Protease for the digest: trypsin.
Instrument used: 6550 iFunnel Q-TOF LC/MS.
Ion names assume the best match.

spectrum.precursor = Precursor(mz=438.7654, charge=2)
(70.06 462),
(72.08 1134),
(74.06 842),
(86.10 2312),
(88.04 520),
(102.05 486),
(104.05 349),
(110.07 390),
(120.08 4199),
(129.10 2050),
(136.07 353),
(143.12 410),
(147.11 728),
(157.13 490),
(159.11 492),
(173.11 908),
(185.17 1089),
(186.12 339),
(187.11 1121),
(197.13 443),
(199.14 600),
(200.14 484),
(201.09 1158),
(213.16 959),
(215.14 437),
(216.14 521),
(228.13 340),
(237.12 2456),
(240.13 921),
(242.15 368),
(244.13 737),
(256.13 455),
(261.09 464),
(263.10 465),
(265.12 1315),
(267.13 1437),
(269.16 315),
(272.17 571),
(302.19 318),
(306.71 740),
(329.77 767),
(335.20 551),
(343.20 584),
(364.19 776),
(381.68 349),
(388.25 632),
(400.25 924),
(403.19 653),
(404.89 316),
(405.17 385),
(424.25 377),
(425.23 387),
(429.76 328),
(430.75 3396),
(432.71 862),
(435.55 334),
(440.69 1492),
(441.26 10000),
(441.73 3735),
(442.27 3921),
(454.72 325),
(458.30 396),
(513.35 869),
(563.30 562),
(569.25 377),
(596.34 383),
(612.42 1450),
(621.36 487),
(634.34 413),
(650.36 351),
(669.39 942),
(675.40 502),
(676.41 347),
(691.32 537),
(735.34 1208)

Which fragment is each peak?
70.06	imm P
72.08	imm V
74.06	a1
86.10	imm L/I
136.07	imm Y
237.12	a2
265.12	b2
272.17	y2
306.71	y5^2
343.20	b6-NH3^2
364.19	b3
388.25	y6^2
429.76	p-H2O^2
513.35	y4
612.42	y5

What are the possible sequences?
TYVIKPR [95%]